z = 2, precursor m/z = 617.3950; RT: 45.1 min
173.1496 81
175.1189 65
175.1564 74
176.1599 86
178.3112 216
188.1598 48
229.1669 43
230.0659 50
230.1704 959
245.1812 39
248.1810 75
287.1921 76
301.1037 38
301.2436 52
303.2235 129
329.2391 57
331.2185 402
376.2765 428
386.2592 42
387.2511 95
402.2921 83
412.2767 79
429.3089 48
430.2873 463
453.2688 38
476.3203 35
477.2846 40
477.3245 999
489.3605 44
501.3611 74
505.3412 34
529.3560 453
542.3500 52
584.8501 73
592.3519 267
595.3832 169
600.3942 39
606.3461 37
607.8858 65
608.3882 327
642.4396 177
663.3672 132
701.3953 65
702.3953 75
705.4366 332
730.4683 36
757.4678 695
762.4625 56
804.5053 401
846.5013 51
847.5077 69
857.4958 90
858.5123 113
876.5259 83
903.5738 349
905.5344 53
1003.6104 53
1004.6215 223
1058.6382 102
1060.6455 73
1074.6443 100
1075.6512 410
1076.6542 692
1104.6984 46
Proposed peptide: [TMT6plex]-TVVLDTK[TMT6plex]
Match confidence: confident
Not ruled out: n/a
Calculated monoisotopic mass: 1232.7746 Da; Error: +0.7 ppm; Matched intensity: 61%; Observed mass: 1232.775 Da; Order not shown by the fragments: none
Peak identities:
mz,ion
376.2765,y(1)
477.3245,y(2)
592.3519,y(3)
705.4366,y(4)
804.5053,y(5)
903.5738,y(6)
331.2185,b(1)
430.2873,b(2)
529.3560,b(3)
642.4396,b(4)
757.4678,b(5)
858.5123,b(6)
412.2767,b(2)-H2O
303.2235,a(1)
402.2921,a(2)
501.3611,a(3)
608.3882,prec-H2O 2+
230.1704,tag ion

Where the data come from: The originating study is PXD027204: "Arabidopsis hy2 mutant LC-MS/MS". organism=Arabidopsis thaliana. Sample details: strain: Col-4; material: seedlings; genotype: wild type; medium: half-strength Murashige and Skoog, 1% sucrose, agar; fraction: 5. The peptides result from digestion with trypsin. The instrument was Orbitrap Fusion Lumos, and the fragmentation method was HCD.